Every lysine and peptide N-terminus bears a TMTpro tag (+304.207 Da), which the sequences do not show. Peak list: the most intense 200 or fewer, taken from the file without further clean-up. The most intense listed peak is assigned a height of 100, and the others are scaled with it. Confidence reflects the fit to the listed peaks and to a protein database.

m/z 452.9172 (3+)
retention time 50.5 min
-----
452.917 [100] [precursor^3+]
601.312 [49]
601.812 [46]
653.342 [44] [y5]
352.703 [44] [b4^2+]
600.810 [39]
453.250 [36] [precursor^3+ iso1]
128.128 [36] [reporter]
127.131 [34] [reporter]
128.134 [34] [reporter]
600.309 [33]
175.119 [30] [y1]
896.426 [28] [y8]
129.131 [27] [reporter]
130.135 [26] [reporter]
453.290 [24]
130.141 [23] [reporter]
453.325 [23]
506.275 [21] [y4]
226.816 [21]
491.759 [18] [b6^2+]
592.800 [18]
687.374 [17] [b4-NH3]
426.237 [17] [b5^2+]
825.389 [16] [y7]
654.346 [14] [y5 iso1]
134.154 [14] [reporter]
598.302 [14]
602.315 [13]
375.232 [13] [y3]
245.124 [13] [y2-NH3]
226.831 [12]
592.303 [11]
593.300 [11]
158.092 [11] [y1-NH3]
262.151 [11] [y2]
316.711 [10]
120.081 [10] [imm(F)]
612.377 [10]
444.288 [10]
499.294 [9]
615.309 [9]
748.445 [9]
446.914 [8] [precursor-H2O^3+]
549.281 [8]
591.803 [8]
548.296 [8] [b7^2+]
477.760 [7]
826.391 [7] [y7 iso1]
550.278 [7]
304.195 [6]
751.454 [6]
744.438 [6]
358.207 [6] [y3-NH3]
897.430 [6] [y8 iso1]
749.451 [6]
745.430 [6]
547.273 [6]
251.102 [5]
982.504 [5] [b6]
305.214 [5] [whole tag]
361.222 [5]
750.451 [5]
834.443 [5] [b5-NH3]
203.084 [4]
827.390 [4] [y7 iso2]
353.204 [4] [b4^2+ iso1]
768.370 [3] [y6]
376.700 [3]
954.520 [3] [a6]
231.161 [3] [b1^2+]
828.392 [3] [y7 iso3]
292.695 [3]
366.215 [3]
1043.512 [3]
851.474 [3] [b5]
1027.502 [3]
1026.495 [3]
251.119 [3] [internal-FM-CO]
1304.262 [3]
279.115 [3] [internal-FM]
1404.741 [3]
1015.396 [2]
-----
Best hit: RAGDFMLSR - 99%
Chemical formula: C52[13C]7H98N16[15N]2O16S
Mass error: -0.5 ppm
Explained intensity: 60%
Bonds covered: 8 of 8
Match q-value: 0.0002
Observed mass: 1355.730 Da

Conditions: Digestion was done with trypsin. The mass spectrometer was Orbitrap Fusion Lumos.